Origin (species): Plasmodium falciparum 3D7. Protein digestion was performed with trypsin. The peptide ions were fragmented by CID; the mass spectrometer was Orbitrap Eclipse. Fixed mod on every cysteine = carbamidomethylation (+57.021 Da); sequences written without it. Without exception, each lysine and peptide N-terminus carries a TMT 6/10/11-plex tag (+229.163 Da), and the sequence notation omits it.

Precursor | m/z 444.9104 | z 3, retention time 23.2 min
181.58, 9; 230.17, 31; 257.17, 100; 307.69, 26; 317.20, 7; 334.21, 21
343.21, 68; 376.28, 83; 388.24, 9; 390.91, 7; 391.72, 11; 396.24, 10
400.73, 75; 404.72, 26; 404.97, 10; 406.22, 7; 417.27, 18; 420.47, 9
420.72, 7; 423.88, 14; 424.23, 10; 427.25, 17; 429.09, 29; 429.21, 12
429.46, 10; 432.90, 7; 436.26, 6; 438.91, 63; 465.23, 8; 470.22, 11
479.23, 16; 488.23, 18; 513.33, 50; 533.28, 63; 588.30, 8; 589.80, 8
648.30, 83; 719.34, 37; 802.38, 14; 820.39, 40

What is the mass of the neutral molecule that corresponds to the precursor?
1331.709 Da, obtained as 3 × (m/z − 1.00728).

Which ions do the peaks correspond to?
376.28 = y1, 513.33 = y2, 257.17 = y2^2, 307.69 = y3^2, 343.21 = y4^2, 400.73 = y5^2, 533.28 = b3, 648.30 = b4, 719.34 = b5, 820.39 = b6, 479.23 = b7^2, 334.21 = y4-18^2, 391.72 = y5-18^2, 802.38 = b6-18, 470.22 = b7-18^2, 438.91 = p-18^3, 230.17 = cleaved tag

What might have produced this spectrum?
1. TSDDATHK	very high, 98%

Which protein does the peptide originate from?
Surface protein P113 (P113, Q8ILP3), residues 734 to 741.

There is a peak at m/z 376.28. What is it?
mz=376.28; ion=y1; description=the last residue (K), charge 1+

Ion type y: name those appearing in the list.
y1, y2, y3, y4 and y5.

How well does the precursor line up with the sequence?
Expected m/z 444.9102; deviation +0.5 ppm.